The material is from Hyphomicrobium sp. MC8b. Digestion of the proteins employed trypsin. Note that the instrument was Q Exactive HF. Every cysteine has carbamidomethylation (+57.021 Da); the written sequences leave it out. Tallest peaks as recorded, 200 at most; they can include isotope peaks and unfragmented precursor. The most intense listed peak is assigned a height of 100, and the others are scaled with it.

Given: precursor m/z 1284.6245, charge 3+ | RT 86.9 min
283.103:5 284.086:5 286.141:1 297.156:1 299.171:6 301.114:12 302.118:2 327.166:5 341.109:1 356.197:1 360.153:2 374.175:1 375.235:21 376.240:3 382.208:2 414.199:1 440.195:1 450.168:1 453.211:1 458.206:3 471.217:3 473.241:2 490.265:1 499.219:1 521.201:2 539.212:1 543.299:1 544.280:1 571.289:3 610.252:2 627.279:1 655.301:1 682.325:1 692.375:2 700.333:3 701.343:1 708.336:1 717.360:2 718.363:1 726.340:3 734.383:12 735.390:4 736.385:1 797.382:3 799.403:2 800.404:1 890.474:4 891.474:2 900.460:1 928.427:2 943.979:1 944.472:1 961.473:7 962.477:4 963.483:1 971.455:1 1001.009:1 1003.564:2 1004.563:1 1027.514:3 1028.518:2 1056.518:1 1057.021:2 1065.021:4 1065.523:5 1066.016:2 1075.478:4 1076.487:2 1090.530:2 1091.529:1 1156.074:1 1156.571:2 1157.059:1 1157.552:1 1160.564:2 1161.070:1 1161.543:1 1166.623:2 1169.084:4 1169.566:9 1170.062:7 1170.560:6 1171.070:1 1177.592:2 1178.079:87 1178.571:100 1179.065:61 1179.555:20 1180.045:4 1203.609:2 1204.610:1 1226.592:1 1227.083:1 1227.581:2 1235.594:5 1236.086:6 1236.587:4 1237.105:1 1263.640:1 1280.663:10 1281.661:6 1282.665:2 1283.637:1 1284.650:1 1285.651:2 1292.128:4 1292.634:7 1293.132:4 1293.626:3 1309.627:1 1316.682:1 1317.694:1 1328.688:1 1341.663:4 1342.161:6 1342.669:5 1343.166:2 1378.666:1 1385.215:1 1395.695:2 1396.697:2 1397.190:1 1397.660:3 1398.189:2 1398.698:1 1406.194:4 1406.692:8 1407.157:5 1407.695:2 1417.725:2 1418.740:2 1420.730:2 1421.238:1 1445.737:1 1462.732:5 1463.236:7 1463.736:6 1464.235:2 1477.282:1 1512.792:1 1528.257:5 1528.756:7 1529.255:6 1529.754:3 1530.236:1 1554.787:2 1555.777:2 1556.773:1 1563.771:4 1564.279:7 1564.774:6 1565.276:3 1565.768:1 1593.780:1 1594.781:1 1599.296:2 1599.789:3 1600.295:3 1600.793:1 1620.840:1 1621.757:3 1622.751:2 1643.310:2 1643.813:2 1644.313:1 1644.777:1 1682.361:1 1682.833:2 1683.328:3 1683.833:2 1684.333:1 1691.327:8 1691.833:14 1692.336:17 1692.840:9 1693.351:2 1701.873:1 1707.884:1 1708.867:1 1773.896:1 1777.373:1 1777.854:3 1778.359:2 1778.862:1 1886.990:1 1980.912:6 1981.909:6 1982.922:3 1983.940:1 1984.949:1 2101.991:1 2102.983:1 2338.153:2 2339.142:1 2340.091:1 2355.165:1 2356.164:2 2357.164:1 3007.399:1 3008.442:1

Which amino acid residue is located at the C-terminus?
Residue: arginine (R).

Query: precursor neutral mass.
Mass (neutral) 3850.852 Da, computed as (m/z − 1.00728) × 3.

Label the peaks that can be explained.
375.235 (y3) | 490.265 (y4) | 734.383 (y6) | 890.474 (y8) | 1003.564 (y9) | 1166.623 (y10) | 1280.663 (y11) | 1395.695 (y12) | 900.460 (y15++) | 943.979 (y16++) | 1001.009 (y17++) | 1065.021 (y18++) | 2355.165 (y20) | 1178.079 (y20++) | 1235.594 (y21++) | 1292.128 (y22++) | 1341.663 (y23++) | 1406.194 (y24++) | 1462.732 (y25++) | 1528.257 (y26++) | 1563.771 (y27++) | 1599.296 (y28++) | 1691.327 (y30++) | 1777.373 (y32++) | 299.171 (b3) | 356.197 (b4) | 471.217 (b5) | 655.301 (b7) | 726.340 (b8) | 797.382 (b9) | 928.427 (b10) | 473.241 (y4-NH3) | 717.360 (y6-NH3) | 1263.640 (y11-NH3) | 1378.666 (y12-NH3) | 1056.518 (y18-NH3++) | 2338.153 (y20-NH3) | 1169.084 (y20-H2O++) | 1169.566 (y20-NH3++) | 1226.592 (y21-H2O++) | 1397.660 (y24-NH3++) | 1554.787 (y27-H2O++) | 1682.833 (y30-NH3++) | 453.211 (b5-H2O) | 708.336 (b8-H2O) | 301.114 (internal QGD) | 327.166 (internal PSAA) | 374.175 (internal MLE) | 414.199 (internal IQGD) | 458.206 (internal PSAAM) | 571.289 (internal PSAAML) | 302.118 (internal QGD 13C) | 376.240 (y3 13C) | 718.363 (y6-NH3 13C) | 735.390 (y6 13C) | 891.474 (y8 13C) | 1004.563 (y9 13C) | 1057.021 (y18-NH3++ 13C) | 1065.523 (y18++ 13C) | 1066.016 (y18++ 13C2) | 1170.062 (y20-NH3++ 13C) | 1170.560 (y20-NH3++ 13C2) | 1171.070 (y20-NH3++ 13C3) | 1178.571 (y20++ 13C) | 1179.065 (y20++ 13C2) | 1227.083 (y21-H2O++ 13C) | 1227.581 (y21-H2O++ 13C2) | 1236.086 (y21++ 13C) | 1236.587 (y21++ 13C2) | 1281.661 (y11 13C) | 1282.665 (y11 13C2) | 1292.634 (y22++ 13C) | 1293.132 (y22++ 13C2) | 1293.626 (y22++ 13C3) | 1342.161 (y23++ 13C) | 1342.669 (y23++ 13C2) | 1343.166 (y23++ 13C3) | 1396.697 (y12 13C) | 1406.692 (y24++ 13C) | 1463.236 (y25++ 13C) | 1463.736 (y25++ 13C2) | 1464.235 (y25++ 13C3) | 1528.756 (y26++ 13C) | 1529.255 (y26++ 13C2) | 1529.754 (y26++ 13C3) | 1564.279 (y27++ 13C) | 1564.774 (y27++ 13C2) | 1565.276 (y27++ 13C3) | 1599.789 (y28++ 13C) | 1600.295 (y28++ 13C2) | 1600.793 (y28++ 13C3) | 1683.328 (y30-NH3++ 13C) | 1683.833 (y30-NH3++ 13C2) | 1684.333 (y30-NH3++ 13C3) | 1691.833 (y30++ 13C) | 1692.336 (y30++ 13C2) | 1692.840 (y30++ 13C3) | 2339.142 (y20-NH3 13C) | 2356.164 (y20 13C) | 2357.164 (y20 13C2)

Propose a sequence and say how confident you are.
GIQGDPSAAMLEVLDPEQNSTFRDNYLGVPFDLSR
Certainty: 99%